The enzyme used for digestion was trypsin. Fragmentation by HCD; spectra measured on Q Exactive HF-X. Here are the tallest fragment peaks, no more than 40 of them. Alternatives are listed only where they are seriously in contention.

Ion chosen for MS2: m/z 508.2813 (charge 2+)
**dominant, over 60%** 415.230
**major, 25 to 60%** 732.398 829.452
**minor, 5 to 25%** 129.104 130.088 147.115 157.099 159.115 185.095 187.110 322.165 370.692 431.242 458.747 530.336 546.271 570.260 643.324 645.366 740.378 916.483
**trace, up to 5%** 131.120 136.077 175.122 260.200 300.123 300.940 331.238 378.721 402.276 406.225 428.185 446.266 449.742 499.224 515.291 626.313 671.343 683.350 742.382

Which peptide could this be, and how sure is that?
VSPSDQAALK
Confidence: 99%

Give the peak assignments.
129.104 y1-H2O
130.088 y1-NH3
147.115 y1
157.099 int. SP-CO
159.115 a2
185.095 int. SP
187.110 b2
260.200 y2
300.123 int. PSD
331.238 y3
402.276 y4
406.225 y8-H2O++
415.230 y8++
428.185 int. PSDQ
449.742 y9-H2O++
458.747 y9++
499.224 int. PSDQA
530.336 y5
570.260 int. PSDQAA
645.366 y6
732.398 y7
829.452 y8
916.483 y9

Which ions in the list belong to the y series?
y1, y2, y3, y4, y5, y6, y7, y8 and y9.

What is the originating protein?
Tyrosine-protein phosphatase (RAK27_10995, A0AAW9K7F6, Carnobacterium maltaromaticum), residues 240 to 249.

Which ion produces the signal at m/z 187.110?
The ion observed at m/z 187.110 is b2. It represents the first 2 residues (VS), charge 1+.